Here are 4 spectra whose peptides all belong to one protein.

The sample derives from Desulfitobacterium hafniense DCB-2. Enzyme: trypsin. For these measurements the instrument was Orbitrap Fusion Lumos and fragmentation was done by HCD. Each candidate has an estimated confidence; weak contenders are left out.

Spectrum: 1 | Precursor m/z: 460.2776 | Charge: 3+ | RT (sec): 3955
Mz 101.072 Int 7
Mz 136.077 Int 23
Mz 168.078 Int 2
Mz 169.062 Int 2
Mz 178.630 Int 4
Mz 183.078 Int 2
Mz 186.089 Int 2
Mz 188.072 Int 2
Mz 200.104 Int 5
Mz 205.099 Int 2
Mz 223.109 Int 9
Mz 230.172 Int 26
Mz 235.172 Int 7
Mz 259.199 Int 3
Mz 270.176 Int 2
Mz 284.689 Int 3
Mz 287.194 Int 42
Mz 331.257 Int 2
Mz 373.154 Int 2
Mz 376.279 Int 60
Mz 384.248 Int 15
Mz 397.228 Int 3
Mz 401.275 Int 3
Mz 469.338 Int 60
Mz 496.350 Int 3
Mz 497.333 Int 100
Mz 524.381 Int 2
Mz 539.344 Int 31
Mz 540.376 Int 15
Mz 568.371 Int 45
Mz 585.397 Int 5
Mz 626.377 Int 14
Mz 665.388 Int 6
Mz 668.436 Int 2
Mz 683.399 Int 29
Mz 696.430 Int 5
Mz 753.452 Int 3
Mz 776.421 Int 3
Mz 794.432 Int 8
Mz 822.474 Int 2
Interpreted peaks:
376.279	y1 +K[TMT6plex]
539.344	y2 +Y
270.176	y2(2+)
626.377	y3 +S
683.399	y4 +G
287.194	b1 +[TMT6plex]-G
384.248	b2 +P
497.333	b3 +I
568.371	b4 +A
696.430	b5 +Q
753.452	b6 +G
665.388	y4-H2O
794.432	y5-NH3
397.228	y5-H2O(2+)
822.474	b7-H2O
259.199	a1
469.338	a3
540.376	a4
668.436	a5
186.089	int(QG)
200.104	int(AQ)
101.072	imm(Q)
136.077	imm(Y)
230.172	intact tag
Suggested sequence: [TMT6plex]-GPIAQGSYK[TMT6plex]
Match confidence: firm, 99%

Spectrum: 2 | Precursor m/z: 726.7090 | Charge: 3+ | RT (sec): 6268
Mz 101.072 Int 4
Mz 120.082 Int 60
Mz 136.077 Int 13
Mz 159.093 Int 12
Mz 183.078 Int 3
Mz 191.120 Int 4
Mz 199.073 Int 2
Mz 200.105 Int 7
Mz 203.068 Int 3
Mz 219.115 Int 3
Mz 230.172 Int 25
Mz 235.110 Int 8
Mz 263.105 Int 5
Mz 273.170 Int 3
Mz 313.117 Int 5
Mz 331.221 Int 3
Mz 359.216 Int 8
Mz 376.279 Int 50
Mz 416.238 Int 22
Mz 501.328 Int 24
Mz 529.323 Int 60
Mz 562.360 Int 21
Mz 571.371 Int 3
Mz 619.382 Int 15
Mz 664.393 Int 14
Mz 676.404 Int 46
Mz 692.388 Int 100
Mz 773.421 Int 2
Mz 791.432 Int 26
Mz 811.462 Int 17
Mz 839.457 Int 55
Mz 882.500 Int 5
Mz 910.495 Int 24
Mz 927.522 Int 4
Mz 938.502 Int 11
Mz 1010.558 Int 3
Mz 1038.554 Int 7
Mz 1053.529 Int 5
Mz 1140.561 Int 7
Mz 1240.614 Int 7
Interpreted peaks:
376.279	y1 +K[TMT6plex]
562.360	y2 +W
619.382	y3 +G
676.404	y4 +G
791.432	y5 +D
938.502	y6 +F
1053.529	y7 +D
1140.561	y8 +S
359.216	b1 +[TMT6plex]-E
416.238	b2 +G
529.323	b3 +I
692.388	b4 +Y
839.457	b5 +F
910.495	b6 +A
1038.554	b7 +Q
1240.614	b9 +SD
273.170	y2-NH3(2+)
773.421	y5-H2O
331.221	a1
501.328	a3
664.393	a4
811.462	a5
882.500	a6
1010.558	a7
191.120	int(FA-CO)
200.105	int(AQ)
203.068	int(SD)
219.115	int(FA)
235.110	int(DF-CO)
263.105	int(DF)
101.072	imm(Q)
120.082	imm(F)
136.077	imm(Y)
159.093	imm(W)
230.172	intact tag
Suggested sequence: [TMT6plex]-EGIYFAQSDFDGGWK[TMT6plex]
Match confidence: firm, 99%

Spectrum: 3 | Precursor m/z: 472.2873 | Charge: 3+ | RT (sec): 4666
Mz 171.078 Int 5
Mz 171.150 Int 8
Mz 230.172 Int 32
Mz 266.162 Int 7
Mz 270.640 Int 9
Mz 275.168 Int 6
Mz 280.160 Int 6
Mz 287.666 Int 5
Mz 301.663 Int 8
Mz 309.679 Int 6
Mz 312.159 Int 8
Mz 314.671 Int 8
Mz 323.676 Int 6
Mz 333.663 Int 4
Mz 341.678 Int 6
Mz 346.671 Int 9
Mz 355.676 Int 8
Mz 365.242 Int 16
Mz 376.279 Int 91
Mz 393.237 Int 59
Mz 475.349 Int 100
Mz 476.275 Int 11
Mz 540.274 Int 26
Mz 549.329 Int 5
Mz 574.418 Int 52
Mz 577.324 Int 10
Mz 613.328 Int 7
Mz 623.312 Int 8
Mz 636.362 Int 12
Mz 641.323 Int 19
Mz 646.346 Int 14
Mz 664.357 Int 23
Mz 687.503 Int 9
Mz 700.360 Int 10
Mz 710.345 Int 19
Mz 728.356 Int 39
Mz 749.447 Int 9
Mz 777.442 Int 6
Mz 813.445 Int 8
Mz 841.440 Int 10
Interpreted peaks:
376.279	y1 +K[TMT6plex]
475.349	y2 +V
574.418	y3 +V
687.503	y4 +I
393.237	b1 +[TMT6plex]-Y
540.274	b2 +M[Oxidation]
641.323	b3 +T
728.356	b4 +S
841.440	b5 +I
476.275	b2-CH4SO
577.324	b3-CH4SO
623.312	b3-H2O
664.357	b4-CH4SO
710.345	b4-H2O
777.442	b5-CH4SO
365.242	a1
613.328	a3
700.360	a4
813.445	a5
230.172	intact tag
Suggested sequence: [TMT6plex]-YM[Oxidation]TSIVVK[TMT6plex]
Match confidence: firm, 99%

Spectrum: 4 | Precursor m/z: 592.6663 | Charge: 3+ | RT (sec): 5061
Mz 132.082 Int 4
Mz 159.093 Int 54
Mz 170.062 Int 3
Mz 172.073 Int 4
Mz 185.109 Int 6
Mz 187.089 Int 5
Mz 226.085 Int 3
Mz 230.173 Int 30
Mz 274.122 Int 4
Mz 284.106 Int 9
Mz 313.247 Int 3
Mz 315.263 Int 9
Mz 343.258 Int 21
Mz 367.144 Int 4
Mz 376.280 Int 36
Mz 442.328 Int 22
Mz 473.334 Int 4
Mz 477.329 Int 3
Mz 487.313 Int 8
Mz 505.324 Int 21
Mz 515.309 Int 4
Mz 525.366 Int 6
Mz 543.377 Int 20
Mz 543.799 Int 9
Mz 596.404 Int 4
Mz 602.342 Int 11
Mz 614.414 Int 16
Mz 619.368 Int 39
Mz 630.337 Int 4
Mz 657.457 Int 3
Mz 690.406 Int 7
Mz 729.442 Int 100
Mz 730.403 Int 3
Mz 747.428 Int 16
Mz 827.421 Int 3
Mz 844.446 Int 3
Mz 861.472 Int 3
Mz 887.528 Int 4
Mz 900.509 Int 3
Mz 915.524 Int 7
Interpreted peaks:
376.280	y1 +K[TMT6plex]
505.324	y2 +E
619.368	y3 +N
690.406	y4 +A
747.428	y5 +G
861.472	y6 +N
343.258	b1 +[TMT6plex]-I
442.328	b2 +V
543.377	b3 +T
614.414	b4 +A
729.442	b5 +D
915.524	b6 +W
487.313	y2-H2O
602.342	y3-NH3
730.403	y5-NH3
844.446	y6-NH3
525.366	b3-H2O
596.404	b4-H2O
315.263	a1
887.528	a6
172.073	int(NG)
159.093	imm(W)
230.173	intact tag
Suggested sequence: [TMT6plex]-IVTADWNGANEK[TMT6plex]
Match confidence: firm, 99%

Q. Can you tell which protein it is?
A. Major membrane immunogen, membrane-anchored lipoprotein (Dhaf_1503, B8FP30).

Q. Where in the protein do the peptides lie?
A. EGIYFAQSDFDGGWK (46-60), IVTADWNGANEK (72-83), GPIAQGSYK (289-297), YMTSIVVK (314-321).

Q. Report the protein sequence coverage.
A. Residues covered: 44; residues in the protein: 415; coverage: 11%.